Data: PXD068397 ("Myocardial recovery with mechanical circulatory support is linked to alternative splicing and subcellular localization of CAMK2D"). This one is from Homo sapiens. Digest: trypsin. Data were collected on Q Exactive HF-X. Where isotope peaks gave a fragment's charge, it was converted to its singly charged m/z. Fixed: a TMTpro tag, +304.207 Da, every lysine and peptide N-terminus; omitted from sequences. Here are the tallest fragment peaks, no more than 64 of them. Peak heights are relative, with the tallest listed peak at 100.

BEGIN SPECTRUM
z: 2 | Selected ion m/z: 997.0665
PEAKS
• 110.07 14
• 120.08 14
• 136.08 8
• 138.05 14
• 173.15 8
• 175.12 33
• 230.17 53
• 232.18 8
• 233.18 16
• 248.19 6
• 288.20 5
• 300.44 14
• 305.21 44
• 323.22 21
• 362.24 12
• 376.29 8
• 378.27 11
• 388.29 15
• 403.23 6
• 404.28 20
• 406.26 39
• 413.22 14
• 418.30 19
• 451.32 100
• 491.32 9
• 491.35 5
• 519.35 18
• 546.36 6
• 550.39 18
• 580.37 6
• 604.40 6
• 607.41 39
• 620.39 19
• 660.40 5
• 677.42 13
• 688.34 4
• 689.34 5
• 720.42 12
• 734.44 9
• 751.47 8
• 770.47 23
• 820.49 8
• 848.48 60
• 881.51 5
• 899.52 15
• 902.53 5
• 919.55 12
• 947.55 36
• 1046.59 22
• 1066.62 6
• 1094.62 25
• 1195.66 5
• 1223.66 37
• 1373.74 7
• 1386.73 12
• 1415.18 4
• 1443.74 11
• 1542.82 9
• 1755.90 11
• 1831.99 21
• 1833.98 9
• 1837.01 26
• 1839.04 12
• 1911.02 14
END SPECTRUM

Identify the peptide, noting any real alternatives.
TLTGGNVFEYGVK - 99%

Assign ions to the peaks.
451.32 [y_1+ +K], 550.39 [y_2+ +V], 607.41 [y_3+ +G], 770.47 [y_4+ +Y], 899.52 [y_5+ +E], 1046.59 [y_6+ +F], 1373.74 [y_10+], 406.26 [b_1+ +T], 519.35 [b_2+ +L], 620.39 [b_3+ +T], 677.42 [b_4+ +G], 734.44 [b_5+ +G], 848.48 [b_6+ +N], 947.55 [b_7+ +V], 1094.62 [b_8+ +F], 1223.66 [b_9+ +E], 1386.73 [b_10+ +Y], 1443.74 [b_11+ +G], 1542.82 [b_12+ +V], 881.51 [y_5-H2O+], 378.27 [a_1+], 491.35 [a_2+], 820.49 [a_6+], 919.55 [a_7+], 1066.62 [a_8+], 1195.66 [a_9+], 120.08 [imm F], 136.08 [imm Y], 305.21 [intact tag]

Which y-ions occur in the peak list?
y1, y2, y3, y4, y5, y6 and y10.